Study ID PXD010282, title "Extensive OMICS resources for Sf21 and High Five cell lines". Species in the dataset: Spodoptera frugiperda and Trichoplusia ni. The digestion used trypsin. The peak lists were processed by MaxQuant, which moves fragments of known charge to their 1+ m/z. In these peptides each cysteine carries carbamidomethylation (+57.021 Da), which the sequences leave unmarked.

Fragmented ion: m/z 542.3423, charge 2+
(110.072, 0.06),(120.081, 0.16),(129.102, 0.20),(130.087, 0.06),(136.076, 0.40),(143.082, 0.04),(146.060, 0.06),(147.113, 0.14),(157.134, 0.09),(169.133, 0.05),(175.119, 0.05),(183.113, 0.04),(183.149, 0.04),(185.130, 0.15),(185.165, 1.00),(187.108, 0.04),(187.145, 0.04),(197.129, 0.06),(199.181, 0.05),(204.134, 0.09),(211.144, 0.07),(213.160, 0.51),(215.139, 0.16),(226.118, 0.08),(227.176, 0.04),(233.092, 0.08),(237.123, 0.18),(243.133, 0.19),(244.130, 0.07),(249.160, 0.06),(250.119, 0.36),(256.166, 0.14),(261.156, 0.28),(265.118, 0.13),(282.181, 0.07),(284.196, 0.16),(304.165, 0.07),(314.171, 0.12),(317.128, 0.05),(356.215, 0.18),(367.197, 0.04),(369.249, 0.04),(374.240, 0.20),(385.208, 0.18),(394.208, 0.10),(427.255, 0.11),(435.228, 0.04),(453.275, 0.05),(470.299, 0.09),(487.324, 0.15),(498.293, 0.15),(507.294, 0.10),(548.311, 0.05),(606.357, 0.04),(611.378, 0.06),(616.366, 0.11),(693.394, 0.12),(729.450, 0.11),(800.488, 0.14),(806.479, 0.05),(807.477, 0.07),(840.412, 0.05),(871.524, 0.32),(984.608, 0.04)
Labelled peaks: y1 +K 147.113, y2 +N 261.156, y3 +L 374.240, y4 +L 487.324, y5 +E 616.366, y6 +L 729.450, y7 +A 800.488, y8 +A 871.524, y9 +L 984.608, b2 +VL 213.160, b3 +A 284.196, y1-H2O 129.102, y1-NH3 130.087, y2-NH3 244.130, y4-NH3 470.299, a2 185.165, AA internal 143.082, LA-CO internal 157.134, LA internal 185.130, LL-CO internal 199.181, LE-CO internal 215.139, LL internal 227.176, LE internal 243.133, LAA internal 256.166, ALE internal 314.171, LEL internal 356.215, LAAL internal 369.249, AALE internal 385.208, ALEL internal 427.255
Interpretation: VLAALELLNK
Reliability: firm
Monoisotopic mass: 1082.6699 Da; Precursor mass error: +0.1 ppm; Matched intensity: 62%; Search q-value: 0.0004; Source protein: AT-rich interactive domain-containing protein 2 (LOC118271180, A0A9R0DQW4); Residues the ladder does not order: none